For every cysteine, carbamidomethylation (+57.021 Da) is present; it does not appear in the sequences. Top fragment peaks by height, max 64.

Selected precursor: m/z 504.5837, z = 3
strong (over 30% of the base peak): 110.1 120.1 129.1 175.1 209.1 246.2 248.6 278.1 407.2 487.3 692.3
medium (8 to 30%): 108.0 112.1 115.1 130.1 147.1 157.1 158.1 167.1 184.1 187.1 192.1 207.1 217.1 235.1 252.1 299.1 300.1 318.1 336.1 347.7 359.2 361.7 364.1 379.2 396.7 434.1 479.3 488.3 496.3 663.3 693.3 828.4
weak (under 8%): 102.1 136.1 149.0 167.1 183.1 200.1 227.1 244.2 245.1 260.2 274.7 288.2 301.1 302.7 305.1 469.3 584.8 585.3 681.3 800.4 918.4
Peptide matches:
1. GGPM[Oxidation]RSSTFSEIAR (prob. 90%)
Modified residues: oxidation on M4 | Formula: C62H102N20O22S | Mass error: +6.2 ppm | Matched intensity: 26% | Backbone bonds with an ion: 5 of 13 | Measured neutral mass: 1510.729 Da | Order taken from the database: P3-T8, S10-I12
Labelled peaks:
115.1,b2
120.1,F immonium
157.1,y1-H2O
158.1,y1-NH3
175.1,y1
184.1,a3
246.2,y2
288.2,y5 2+
336.1,b7-H2O 2+
359.2,y3 or b4
361.7,y6 2+
469.3,b9 2+
585.3,b6-NH3

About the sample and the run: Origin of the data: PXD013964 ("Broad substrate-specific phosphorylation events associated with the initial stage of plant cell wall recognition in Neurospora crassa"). Organism of origin: Neurospora crassa. Experimental condition: strain: FGSC 2489; genotype: wild type; medium: Vogel's salts, pre-grown on 2% sucrose; treatment: no carbon; time: 1 hour; extract: IMAC phosphopeptide enrichment. The instrument in this experiment was Q Exactive. MS2 resolution: low (0.5 m/z tolerance).